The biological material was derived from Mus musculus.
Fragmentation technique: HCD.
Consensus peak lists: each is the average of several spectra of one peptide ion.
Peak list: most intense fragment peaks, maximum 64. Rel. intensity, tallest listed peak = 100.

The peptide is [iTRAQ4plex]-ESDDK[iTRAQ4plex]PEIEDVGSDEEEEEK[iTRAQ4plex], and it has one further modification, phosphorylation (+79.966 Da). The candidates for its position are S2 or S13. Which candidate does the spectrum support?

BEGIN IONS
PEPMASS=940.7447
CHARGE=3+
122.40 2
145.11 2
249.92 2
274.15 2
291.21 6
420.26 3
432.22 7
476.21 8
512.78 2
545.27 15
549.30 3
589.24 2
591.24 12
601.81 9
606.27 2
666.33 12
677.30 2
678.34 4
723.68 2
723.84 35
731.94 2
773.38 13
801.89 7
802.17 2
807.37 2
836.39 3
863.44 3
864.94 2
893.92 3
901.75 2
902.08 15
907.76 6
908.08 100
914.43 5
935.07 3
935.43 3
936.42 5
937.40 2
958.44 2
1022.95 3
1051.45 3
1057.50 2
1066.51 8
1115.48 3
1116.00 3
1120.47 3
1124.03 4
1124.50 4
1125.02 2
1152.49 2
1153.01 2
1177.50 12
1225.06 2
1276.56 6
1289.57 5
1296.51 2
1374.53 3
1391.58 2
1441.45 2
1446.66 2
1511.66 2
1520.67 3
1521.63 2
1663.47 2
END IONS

The modification resides on S13; written in full, [iTRAQ4plex]-ESDDK[iTRAQ4plex]PEIEDVGS[Phospho]DEEEEEK[iTRAQ4plex]. S13 fits b7++ at 545.27, b10++ at 723.84 and b11++ at 773.38; the alternative, S2, fails to.

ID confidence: 99%
Identified fragments: {"p-H3PO4+++": 908.08, "b10++": 723.84, "b7++": 545.27, "b11++": 773.38, "b9++": 666.33, "b4": 591.24, "y9-H3PO4": 1177.50, "b8++": 601.81, "y16-H3PO4++": 1066.51, "b3": 476.21, "b12++": 801.89, "b5++": 432.22, "y10-H3PO4": 1276.56, "y1": 291.21, "y6": 936.42, "y4": 678.34, "y17-H3PO4++": 1124.03, "y2": 420.26, "b14-H3PO4++": 893.92, "y3": 549.30, "p-NH3+++": 935.07, "y10": 1374.53, "b13-H3PO4++": 836.39, "y7": 1051.45, "b16-H3PO4++": 1022.95, "b5": 863.44, "y16++": 1115.48, "y8-H3PO4": 1120.47, "b1": 274.15, "y19-H3PO4++": 1225.06, "y9-H3PO4++": 589.24, "intact tag": 145.11, "y11-H3PO4": 1391.58, "y5": 807.37, "b10": 1446.66, "b15-H3PO4++": 958.44}